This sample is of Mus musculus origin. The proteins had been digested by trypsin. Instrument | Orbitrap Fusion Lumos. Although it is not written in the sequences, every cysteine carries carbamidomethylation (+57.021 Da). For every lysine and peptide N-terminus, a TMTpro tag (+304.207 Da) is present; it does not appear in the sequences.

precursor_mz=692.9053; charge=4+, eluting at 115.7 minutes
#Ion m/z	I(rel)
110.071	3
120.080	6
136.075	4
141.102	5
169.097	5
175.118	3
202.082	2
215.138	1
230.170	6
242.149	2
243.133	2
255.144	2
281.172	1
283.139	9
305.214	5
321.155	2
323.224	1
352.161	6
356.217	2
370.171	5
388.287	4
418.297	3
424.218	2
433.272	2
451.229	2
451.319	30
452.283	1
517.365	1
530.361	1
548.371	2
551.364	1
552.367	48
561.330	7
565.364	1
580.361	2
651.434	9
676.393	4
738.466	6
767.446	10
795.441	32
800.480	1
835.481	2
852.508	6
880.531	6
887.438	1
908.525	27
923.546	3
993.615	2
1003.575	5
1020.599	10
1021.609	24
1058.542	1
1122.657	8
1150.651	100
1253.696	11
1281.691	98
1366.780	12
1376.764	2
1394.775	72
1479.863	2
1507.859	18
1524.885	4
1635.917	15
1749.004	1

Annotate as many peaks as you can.
451.319 (y1), 552.367 (y2), 651.434 (y3), 738.466 (y4), 852.508 (y5), 923.546 (y6), 1020.599 (y7), 433.272 (b1), 561.330 (b2), 795.441 (b4), 908.525 (b5), 1021.609 (b6), 1150.651 (b7), 1281.691 (b8), 1394.775 (b9), 1507.859 (b10), 1635.917 (b11), 1749.004 (b12), 835.481 (y5-NH3), 1003.575 (y7-NH3), 1376.764 (b9-H2O), 767.446 (a4), 880.531 (a5), 993.615 (a6), 1122.657 (a7), 1253.696 (a8), 1366.780 (a9), 1479.863 (a10), 141.102 (int(PA-CO)), 169.097 (int(PA)), 202.082 (int(NS)), 215.138 (int(LE-CO)), 242.149 (int(IQ)), 243.133 (int(LE)), 283.139 (int(PAN)), 356.217 (int(LLE)), 370.171 (int(PANS)), 452.283 (int(IQLP)), 110.071 (immonium H), 305.214 (cleaved tag)

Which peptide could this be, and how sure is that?
QQPHLLEMLIQLPANSVTK (high)